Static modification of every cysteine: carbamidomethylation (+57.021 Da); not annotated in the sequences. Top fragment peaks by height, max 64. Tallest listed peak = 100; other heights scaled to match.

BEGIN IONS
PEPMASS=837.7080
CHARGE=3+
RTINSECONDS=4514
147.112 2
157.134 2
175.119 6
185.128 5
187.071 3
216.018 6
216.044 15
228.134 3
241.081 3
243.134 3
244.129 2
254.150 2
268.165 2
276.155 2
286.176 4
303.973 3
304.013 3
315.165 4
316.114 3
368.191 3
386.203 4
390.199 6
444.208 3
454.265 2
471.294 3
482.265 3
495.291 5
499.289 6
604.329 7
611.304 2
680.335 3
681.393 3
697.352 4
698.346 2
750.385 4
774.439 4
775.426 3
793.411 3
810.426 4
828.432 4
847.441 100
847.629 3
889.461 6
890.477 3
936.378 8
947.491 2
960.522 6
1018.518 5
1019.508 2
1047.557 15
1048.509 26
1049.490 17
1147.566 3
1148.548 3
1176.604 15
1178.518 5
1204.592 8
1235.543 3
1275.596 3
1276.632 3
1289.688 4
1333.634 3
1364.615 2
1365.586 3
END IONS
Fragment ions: y1 +K 147.11, y2 +E 276.16, y3 +N 390.20, y5 +TL 604.33, y7 +GL 774.44, y8 +N[+0.9840] 889.46, y9 +E 1018.52, y10 +E 1147.57, y12 +GE 1333.63, b2 +KD 244.13, b8 936.38, b10 +LE 1178.52, b11 +G 1235.54
Top hit: KDPMDDSFLEGEEEN[+0.9840]GLTLNEK [good]
Modifications: deamidation on N15 | Mass error: +0.6 ppm | Share of listed intensity explained: 14% | Backbone bonds with an ion: 12 of 21 | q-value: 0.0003 | Neutral mass: 2510.102 Da

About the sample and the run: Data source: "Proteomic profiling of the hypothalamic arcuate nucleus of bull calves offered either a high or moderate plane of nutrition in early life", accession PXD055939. The sample under study is from Bos taurus. The sample: material: hypothalamic arcuate nucleus. The enzyme used for digestion was trypsin. The spectra come from Q Exactive HF, and fragmentation was by HCD.